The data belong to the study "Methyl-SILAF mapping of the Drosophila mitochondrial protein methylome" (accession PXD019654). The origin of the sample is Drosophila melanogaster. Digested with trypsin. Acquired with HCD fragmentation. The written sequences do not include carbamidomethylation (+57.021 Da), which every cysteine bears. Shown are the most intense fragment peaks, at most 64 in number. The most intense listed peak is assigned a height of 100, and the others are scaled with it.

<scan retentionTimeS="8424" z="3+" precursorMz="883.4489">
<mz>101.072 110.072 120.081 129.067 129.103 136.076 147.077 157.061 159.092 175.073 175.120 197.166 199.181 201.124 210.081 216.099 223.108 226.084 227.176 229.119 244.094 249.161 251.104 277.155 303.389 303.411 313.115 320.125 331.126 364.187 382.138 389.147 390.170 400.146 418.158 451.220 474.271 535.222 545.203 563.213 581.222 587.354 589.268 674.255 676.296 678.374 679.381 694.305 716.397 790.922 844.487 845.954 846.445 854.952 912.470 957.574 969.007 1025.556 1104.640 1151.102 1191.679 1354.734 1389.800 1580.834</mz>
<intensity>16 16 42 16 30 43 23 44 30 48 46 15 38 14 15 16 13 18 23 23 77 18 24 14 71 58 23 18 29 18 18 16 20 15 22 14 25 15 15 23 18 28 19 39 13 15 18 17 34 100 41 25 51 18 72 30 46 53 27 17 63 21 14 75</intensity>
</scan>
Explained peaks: y1 +R at 175.120 | y4 +GLE at 474.271 | y5 +L at 587.354 | y6 +E at 716.397 | y7 +K at 844.487 | y8 +L at 957.574 | y9 +F at 1104.640 | y10 +S at 1191.679 | y11 +Y at 1354.734 | y13 +PE at 1580.834 | y13(2+) at 790.922 | y14(2+) +Q at 854.952 | y15(2+) +D at 912.470 | y16(2+) +I at 969.007 | y17(2+) +L at 1025.556 | b2 +SS at 175.073 | y14-18(2+) at 845.954 | y14-17(2+) at 846.445 | b2-18 at 157.061 | b3-18 at 244.094 | b4-18 at 331.126 | b5-18 at 418.158 | b6-18 at 581.222 | b7-18 at 694.305 | a2 at 147.077 | LI-28 internal at 199.181 | ID-28 internal at 201.124 | SY-28 internal at 223.108 | LI internal at 227.176 | ID internal at 229.119 | YL-28 internal at 249.161 | SY internal at 251.104 | YL internal at 277.155 | SYL internal at 364.187 | PEY internal at 390.170 | SSYL internal at 451.220 | immonium Q at 101.072 | immonium F at 120.081 | immonium Y at 136.076
First choice: SSSSSYLIDQPEYSFLKELGLER (near certain)
Modified residues: none; Molecular formula: C118H182N28O41; Theoretical neutral mass: 2647.3017 Da; Error: +8.7 ppm; Intensity explained: 71%; Backbone bonds with an ion: 15 of 22; Protein: aldehyde dehydrogenase (NAD(+)) (Aldh7A1, Q8SXQ1); Taxon: Drosophila melanogaster; Peptide ends: one end was not made by the enzyme